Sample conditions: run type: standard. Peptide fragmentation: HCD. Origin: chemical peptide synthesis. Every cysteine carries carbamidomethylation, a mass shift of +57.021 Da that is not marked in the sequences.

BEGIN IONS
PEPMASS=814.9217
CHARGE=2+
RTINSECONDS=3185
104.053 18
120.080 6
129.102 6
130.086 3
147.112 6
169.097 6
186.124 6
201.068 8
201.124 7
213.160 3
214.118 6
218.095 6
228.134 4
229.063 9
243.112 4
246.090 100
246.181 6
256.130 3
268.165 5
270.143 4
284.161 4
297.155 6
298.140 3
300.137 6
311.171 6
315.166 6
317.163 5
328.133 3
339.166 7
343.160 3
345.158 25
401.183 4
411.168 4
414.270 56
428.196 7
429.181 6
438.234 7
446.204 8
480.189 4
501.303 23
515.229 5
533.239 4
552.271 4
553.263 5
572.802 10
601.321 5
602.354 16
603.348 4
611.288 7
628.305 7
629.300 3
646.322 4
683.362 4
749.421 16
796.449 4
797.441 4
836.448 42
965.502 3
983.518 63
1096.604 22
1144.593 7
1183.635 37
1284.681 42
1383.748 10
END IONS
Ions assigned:
147.112 → y1 +K
246.181 → y2 +V
414.270 → y4 +PA
501.303 → y5 +S
602.354 → y6 +T
749.421 → y7 +F
836.448 → y8 +S
983.518 → y9 +F
1096.604 → y10 +L
1183.635 → y11 +S
1284.681 → y12 +T
1383.748 → y13 +V
246.090 → b2 +MN
345.158 → b3 +V
446.204 → b4 +T
533.239 → b5 +S
646.322 → b6 +L
129.102 → y1-H2O
130.086 → y1-NH3
965.502 → y9-H2O
229.063 → b2-NH3
328.133 → b3-NH3
428.196 → b4-H2O
429.181 → b4-NH3
515.229 → b5-H2O
628.305 → b6-H2O
629.300 → b6-NH3
218.095 → a2
317.163 → a3
169.097 → internal PA
186.124 → internal NV-CO
201.124 → internal VT
214.118 → internal NV
256.130 → internal SPA
268.165 → internal PAV
297.155 → internal NVT-H2O
315.166 → internal NVT
104.053 → immonium M
120.080 → immonium F
Potential peptides:
#1 MNVTSLFSFTSPAVK, very high, 99%
PTMs: none; Calculated monoisotopic mass: 1627.8280 Da; Mass error: +0.5 ppm; Share of listed intensity explained: 83%; Bond coverage: 12 of 14; Observed mass: 1627.829 Da